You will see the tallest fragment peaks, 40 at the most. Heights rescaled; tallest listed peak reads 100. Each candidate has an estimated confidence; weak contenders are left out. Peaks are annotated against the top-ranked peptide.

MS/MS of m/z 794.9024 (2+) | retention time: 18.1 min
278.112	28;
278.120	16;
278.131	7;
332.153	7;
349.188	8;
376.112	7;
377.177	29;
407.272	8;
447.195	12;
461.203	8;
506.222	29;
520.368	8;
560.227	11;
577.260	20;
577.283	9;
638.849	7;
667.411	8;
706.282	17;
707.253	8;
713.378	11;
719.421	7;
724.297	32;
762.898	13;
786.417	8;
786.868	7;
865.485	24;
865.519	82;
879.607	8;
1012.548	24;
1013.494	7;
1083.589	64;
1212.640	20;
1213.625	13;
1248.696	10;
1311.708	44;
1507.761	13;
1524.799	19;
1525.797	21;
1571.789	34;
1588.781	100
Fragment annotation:
278.112  b2
349.188  a3
377.177  b3
407.272  y3
506.222  b4
560.227  b5-NH3
577.260  b5
667.411  y5
706.282  b6-H2O
713.378  y12²⁺
724.297  b6
865.519  y7
1012.548  y8
1083.589  y9
1212.640  y10
1311.708  y11
Candidate: YNVEAM(ox)PTFLFIK
Assignment confidence: 99%
Other candidates: none in contention
Mods: oxidation on M6
Matched intensity: 54%
Bonds covered: 8 of 12
Protein's organism: Oryza sativa

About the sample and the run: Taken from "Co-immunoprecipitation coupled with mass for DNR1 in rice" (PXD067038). This one is from Oryza sativa. Sample details: strain: Zhonghua 11; genotype: pAct::DNR1-Flag transgenic; treatment: anti-Flag co-immunoprecipitation of DNR1-Flag; extract: anti-Flag immunoprecipitate, gel band. Enzyme: trypsin. Instrument and fragmentation method: autoflex, CID.